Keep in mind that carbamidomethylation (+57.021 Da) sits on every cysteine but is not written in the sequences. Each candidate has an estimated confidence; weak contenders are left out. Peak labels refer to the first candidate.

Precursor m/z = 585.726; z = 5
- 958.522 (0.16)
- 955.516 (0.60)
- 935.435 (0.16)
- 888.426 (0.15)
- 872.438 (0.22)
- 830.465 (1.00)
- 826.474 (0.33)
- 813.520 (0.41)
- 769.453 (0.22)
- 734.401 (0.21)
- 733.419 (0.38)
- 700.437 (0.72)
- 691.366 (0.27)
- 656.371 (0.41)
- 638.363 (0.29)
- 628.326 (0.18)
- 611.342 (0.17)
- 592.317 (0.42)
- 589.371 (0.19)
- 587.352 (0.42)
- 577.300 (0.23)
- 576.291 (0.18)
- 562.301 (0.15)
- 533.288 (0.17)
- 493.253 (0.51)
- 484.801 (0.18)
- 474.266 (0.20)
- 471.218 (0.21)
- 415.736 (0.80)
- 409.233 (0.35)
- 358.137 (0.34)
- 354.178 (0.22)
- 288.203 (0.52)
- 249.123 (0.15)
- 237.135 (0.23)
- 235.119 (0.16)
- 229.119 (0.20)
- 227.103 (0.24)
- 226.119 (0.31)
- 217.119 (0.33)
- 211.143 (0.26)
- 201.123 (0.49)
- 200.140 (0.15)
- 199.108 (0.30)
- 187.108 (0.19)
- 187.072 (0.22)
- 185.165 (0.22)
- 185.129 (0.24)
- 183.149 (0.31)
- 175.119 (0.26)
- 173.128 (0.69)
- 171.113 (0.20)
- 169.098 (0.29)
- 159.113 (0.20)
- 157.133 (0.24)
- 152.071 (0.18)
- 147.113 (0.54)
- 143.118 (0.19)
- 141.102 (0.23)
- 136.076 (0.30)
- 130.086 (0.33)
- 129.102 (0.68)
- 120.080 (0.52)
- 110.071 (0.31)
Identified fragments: y1 +R at 175.119, y3 +PH at 409.233, y7 at 733.419, y8 +P at 830.465, y8(2+) at 415.736, y9 +Q at 958.522, y11(2+) +PQ at 592.317, y13(2+) +PT at 691.366, b6 at 656.371, b7 +L at 769.453, b8 +G at 826.474, b9 +E at 955.516, b11(2+) +PA at 562.301, b6-18 at 638.363, int(PAG) at 226.119, int(PQQ) at 354.178, int(PAPLPL) at 589.371, immonium H at 110.071
ID: RLLEGSLGEPAPLPLPTPQQPPAGVPHR
Match confidence: high, 90%
Next best: none close
Elemental formula: C132H214N38O37; Bond coverage: 12 of 27; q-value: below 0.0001; Species: Mus musculus; Stretches of unproven order: R1-S6, P10-A11, P12-L15, P16-T17, P18-Q19, P22-V25, P26-H27

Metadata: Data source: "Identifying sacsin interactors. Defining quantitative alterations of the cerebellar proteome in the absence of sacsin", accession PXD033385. Organisms in this study: Homo sapiens and Mus musculus. The sample: strain: C57BL/6; material: cerebellum; genotype: Sacs knockout; extract: whole tissue lysate (8 M urea); method: Orbitrap Exploris 480. Cleavage enzyme: trypsin. The data were collected using HCD fragmentation.